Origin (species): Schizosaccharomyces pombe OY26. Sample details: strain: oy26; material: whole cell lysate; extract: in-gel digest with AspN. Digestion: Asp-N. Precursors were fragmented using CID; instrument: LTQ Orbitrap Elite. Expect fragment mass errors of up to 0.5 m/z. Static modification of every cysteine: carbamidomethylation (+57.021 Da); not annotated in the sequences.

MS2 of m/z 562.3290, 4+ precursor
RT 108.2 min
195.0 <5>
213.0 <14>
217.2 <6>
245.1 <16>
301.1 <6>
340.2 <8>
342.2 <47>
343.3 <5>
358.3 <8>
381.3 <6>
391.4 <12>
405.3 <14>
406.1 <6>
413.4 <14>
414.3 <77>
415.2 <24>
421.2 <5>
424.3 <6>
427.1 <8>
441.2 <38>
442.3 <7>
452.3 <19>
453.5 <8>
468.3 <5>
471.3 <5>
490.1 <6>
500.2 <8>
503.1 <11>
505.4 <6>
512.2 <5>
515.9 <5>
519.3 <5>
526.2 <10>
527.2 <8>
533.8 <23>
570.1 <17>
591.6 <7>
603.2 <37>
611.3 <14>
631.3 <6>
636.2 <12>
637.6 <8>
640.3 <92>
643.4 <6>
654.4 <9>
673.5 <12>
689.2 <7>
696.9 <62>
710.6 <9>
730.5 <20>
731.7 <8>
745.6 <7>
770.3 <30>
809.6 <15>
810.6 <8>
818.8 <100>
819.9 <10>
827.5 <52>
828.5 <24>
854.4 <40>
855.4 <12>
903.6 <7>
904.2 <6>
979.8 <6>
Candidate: DPQ(+0.98)VVAPFLPKLLPGLYHIK - firm
Formula: C110H172N24O26 | Monoisotopic mass: 2245.2875 Da | Precursor mass error: -0.3 ppm | Explained intensity: 67% | Protein match: Elongation factor 3 (tef3, O94489) | Location: 284-303 | Organism: Schizosaccharomyces pombe | Measured neutral mass: 2245.287 Da | Order not fixed by the main ion series: D1-P2, K11-L12, L16-K20
Fragment assignments: {"673.5": "y5", "730.5": "y6 +G", "827.5": "y7 +P", "414.3": "y7^2", "591.6": "y10^2 +KLL", "640.3": "y11^2 +P", "427.1": "y11^3", "696.9": "y12^2 +L", "770.3": "y13^2 +F", "818.8": "y14^2 +P", "854.4": "y15^2 +A", "570.1": "y15^3", "903.6": "y16^2 +V", "603.2": "y16^3", "213.0": "b2 +DP", "342.2": "b3 +Q(+0.98)", "441.2": "b4 +V", "611.3": "b6 +VA", "654.4": "b12^2", "710.6": "b13^2 +L", "809.6": "y7-H2O or y14-H2O^2", "442.3": "b4 M+1", "828.5": "y7 M+1"}